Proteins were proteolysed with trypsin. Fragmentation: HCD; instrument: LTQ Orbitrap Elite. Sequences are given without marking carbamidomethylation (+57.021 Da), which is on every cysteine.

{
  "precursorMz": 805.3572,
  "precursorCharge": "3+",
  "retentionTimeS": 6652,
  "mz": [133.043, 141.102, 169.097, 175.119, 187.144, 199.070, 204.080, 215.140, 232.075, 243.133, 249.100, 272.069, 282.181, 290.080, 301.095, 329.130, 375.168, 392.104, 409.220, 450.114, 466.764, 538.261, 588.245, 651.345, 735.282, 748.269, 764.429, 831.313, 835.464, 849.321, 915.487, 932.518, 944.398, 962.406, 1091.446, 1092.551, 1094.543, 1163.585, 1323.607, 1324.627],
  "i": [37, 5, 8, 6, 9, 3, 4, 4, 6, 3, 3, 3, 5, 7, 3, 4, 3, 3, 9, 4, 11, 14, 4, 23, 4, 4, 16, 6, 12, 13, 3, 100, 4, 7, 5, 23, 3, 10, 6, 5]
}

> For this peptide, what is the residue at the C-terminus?
Arginine, written R.

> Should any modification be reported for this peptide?
The answer is no.

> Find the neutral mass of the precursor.
That works out to 2413.050 Da: (m/z − 1.00728) × 3.

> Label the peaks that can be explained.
[(133.04, "imm C(cam)"), (141.10, "int. PA-CO"), (169.10, "int. PA"), (175.12, "y1"), (187.14, "a2"), (204.08, "int. CA-CO"), (215.14, "b2"), (232.08, "int. CA"), (243.13, "int. LE"), (272.07, "int. CE-H2O"), (282.18, "int. PAL"), (290.08, "int. CE"), (329.13, "int. ACP"), (375.17, "b3"), (392.10, "int. CAC"), (409.22, "y3"), (450.11, "int. CEC"), (466.76, "y8^2"), (538.26, "y4"), (651.35, "y5"), (735.28, "b6"), (764.43, "y6"), (831.31, "b8-H2O"), (835.46, "y7"), (849.32, "b8"), (915.49, "y8-NH3"), (932.52, "y8"), (944.40, "b9-H2O"), (962.41, "b9"), (1091.45, "b10"), (1092.55, "y9"), (1163.59, "y10"), (1323.61, "y11")]

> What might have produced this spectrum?
TLCECAGGLECACPALLEYAR - 99%

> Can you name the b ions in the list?
b2, b3, b6, b8, b9 and b10.